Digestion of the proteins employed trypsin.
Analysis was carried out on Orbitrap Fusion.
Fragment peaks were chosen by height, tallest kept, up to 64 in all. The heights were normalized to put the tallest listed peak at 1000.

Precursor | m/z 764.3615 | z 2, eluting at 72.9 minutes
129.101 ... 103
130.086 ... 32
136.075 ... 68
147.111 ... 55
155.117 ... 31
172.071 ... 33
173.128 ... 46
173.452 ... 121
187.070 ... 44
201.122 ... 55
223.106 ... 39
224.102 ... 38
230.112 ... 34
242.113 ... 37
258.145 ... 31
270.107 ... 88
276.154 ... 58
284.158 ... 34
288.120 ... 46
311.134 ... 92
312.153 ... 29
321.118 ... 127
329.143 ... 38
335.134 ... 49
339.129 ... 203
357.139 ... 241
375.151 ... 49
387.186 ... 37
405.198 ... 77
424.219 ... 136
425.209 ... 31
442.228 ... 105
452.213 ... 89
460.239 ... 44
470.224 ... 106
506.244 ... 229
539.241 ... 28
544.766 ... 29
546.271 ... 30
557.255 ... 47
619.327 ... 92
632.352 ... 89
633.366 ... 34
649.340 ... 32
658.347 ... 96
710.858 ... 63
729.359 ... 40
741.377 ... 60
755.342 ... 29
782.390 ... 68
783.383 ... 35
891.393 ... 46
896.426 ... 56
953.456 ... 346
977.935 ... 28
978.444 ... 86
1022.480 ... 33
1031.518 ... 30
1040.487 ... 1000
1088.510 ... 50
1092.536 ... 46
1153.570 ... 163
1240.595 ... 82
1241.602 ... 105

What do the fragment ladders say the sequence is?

Given a precursor m/z of 764.3615 and a charge of 2+, the neutral mass equals 1526.708 Da.

The y series goes from the C-terminus, and its starting value is water plus a proton (19.018):
y1 147.111: +128.093 = K
y2 276.154: +129.043 = E
y3 405.198: +129.044 = E
y4 506.244: +101.046 = T
y5 619.327: +113.083 = L/I
y6 782.390: +163.063 = Y
y7 896.426: +114.036 = N
y8 953.456: +57.030 = G
y9 1040.487: +87.031 = S
y10 1153.570: +113.083 = L/I
y11 1240.595: +87.025 = S
Last y -> MH+ (whole peptide): 287.12 = a gap that could be T + W

Stepping through the b ions from the N-terminus, beginning from a proton (1.007):
b? 187.070: +186.063 = a gap that could be W, or A + D, or E + G
b? 288.120: +101.050 = T
b? 375.151: +87.031 = S
b? 1022.480: +647.329 = an open gap

What the steps support is [186.063 Da]TSLSGNYLTEEK; they leave the rest open. Mass does not tell L from I, so L stands for either.

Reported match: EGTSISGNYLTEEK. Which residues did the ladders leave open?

- EG: calculated 186.064, observed 186.063
Calculated mass 1526.710 Da; observed 1526.708 Da.

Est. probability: 99%
Marked peaks:
  129.10 y1-H2O
  130.09 y1-NH3
  136.08 imm. Y
  147.11 y1
  172.07 internal-GN
  173.13 internal-SI-CO
  187.07 b2
  201.12 internal-SI
  258.15 y2-H2O
  270.11 b3-H2O
  276.15 y2
  288.12 b3
  335.13 internal-GNY
  357.14 b4-H2O
  375.15 b4
  387.19 y3-H2O
  405.20 y3
  470.22 b5-H2O
  506.24 y4
  557.26 b6-H2O
  619.33 y5
  782.39 y6
  891.39 b9-H2O
  896.43 y7
  953.46 y8
  1022.48 b10
  1040.49 y9
  1153.57 y10
  1240.60 y11
  1241.60 y11 isotope